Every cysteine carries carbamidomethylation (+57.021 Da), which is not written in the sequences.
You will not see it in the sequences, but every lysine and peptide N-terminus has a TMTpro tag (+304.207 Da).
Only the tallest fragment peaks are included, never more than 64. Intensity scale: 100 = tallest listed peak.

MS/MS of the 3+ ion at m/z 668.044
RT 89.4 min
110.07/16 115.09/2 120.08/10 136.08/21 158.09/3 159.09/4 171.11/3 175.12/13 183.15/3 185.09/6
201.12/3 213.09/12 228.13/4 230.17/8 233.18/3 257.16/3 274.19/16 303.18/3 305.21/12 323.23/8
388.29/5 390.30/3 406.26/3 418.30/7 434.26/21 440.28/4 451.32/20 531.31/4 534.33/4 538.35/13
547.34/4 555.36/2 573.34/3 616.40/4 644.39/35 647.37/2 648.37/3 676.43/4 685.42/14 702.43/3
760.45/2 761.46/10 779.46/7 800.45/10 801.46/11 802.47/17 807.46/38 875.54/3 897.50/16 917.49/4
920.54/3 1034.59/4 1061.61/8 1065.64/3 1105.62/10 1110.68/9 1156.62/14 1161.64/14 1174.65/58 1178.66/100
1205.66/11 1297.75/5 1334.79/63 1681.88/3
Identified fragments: 451.32 is y1 +K; 538.35 is y2 +S; 685.42 is y3 +F; 800.45 is y4 +D; 897.50 is y5 +P; 434.26 is b1 +E; 531.31 is b2 +P; 644.39 is b3 +L; 807.46 is b4 +Y; 920.54 is b5 +I; 1034.59 is b7 +GG; 1105.62 is b8 +A; 406.26 is a1; 616.40 is a3; 779.46 is a4; 228.13 is internal-IGG; 120.08 is imm(F); 136.08 is imm(Y); 305.21 is intact tag
Sequences that fit:
  EPLYIGGAPDFSK (99%)
Elemental formula: C81[13C]14H146N16[15N]4O26
Calculated monoisotopic mass: 2001.1068 Da
Share of listed intensity explained: 34%
Cleavages seen: 11 of 12
Organism: Rattus norvegicus
Measured neutral mass: 2001.110 Da

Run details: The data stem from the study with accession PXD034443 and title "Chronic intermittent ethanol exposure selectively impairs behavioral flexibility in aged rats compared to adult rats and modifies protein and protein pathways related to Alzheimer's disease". The sample under study is from Rattus norvegicus. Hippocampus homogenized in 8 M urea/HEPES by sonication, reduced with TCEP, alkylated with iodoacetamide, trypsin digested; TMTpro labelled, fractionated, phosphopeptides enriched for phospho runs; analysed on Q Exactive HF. Experimental condition: material: hippocampus; time: young adult (8 weeks old at start); tmt mix: ethanol gavage and water gavage rats; fraction: 5. Peptides were produced with trypsin as the protease. Spectra were acquired on Q Exactive HF.